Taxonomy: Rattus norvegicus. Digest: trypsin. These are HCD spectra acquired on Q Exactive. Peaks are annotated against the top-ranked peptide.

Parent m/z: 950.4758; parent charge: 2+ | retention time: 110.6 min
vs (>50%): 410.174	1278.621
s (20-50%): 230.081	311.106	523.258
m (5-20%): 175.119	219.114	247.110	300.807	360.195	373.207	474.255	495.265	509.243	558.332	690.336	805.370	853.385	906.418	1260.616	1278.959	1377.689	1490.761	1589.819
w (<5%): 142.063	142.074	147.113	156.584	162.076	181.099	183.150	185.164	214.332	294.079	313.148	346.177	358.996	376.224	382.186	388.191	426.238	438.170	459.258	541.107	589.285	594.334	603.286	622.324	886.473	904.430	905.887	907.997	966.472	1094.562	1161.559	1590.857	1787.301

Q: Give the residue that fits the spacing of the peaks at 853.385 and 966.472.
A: Between the peaks lies a gap of 113.087, matching leucine or isoleucine (L/I), for which the residue mass is 113.084.

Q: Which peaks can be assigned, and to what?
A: 147.113: y1+ +K; 373.207: y3+ +PE; 474.255: y4+ +T; 589.285: y5+ +D; 690.336: y6+ +T; 853.385: y7+ +Y; 966.472: y8+ +L; 1278.621: y11+ +PSQ; 1377.689: y12+ +V; 1490.761: y13+ +L; 1589.819: y14+ +V; 311.106: b2+ +YM[Oxidation]; 410.174: b3+ +V; 523.258: b4+ +L; 622.324: b5+ +V; 1260.616: y11-H2O+; 346.177: b3-CH4SO+; 459.258: b4-CH4SO+; 558.332: b5-CH4SO+; 382.186: a3+; 495.265: a4+; 594.334: a5+; 219.114: internal-M[Oxidation]V-CO; 247.110: internal-M[Oxidation]V; 313.148: internal-PSQ; 360.195: internal-M[Oxidation]VL

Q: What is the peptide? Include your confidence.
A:
1. YM[Oxidation]VLVPSQLYTDTPEK 0.99

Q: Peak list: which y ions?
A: y1, y3, y4, y5, y6, y7, y8, y11, y12, y13 and y14.

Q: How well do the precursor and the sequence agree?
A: Error in ppm: +1.8 (calculated m/z 950.4741).

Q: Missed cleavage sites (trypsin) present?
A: It has none.